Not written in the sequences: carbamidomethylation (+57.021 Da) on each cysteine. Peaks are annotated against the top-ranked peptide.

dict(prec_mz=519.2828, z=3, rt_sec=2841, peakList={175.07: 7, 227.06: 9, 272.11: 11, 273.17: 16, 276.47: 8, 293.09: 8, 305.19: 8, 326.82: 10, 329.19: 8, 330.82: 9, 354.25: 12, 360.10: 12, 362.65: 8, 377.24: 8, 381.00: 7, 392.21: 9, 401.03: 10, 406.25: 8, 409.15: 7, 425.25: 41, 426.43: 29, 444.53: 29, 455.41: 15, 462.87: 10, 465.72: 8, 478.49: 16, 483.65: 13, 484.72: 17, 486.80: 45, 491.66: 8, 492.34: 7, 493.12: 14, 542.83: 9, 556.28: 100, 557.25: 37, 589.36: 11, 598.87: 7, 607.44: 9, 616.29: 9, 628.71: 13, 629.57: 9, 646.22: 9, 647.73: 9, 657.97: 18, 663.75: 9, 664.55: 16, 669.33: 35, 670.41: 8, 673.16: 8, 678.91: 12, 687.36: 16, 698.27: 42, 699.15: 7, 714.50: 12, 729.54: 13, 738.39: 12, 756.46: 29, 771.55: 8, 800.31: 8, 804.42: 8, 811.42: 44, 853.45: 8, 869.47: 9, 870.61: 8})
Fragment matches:
175.07: y1 +R
425.25: y3 +SY
556.28: y4 +M
669.33: y5 +I
756.46: y6 +S
869.47: y7 +L
657.97: y11++
714.50: y12++ +L
687.36: b6
444.53: b8++ +LS
557.25: y4 isotope
Rank 1: KLKEGMLSIMSYR, confident, 99%
PTMs: none
Monoisotopic mass: 1554.8262 Da
Mass error: +0.2 ppm
Backbone bonds with an ion: 8 of 12
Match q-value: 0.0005
Protein: Complement C5 (C5, P01031)
Residues: 1048-1060
Organism: Homo sapiens
Neutral mass: 1554.827 Da

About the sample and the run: Sample: Homo sapiens. Recorded for this sample: material: blood plasma, immunodepleted of 14 abundant proteins. Protease: trypsin. Spectra were recorded on LTQ Orbitrap Elite using CID fragmentation. The fragment scans are low resolution (about ±0.5 m/z).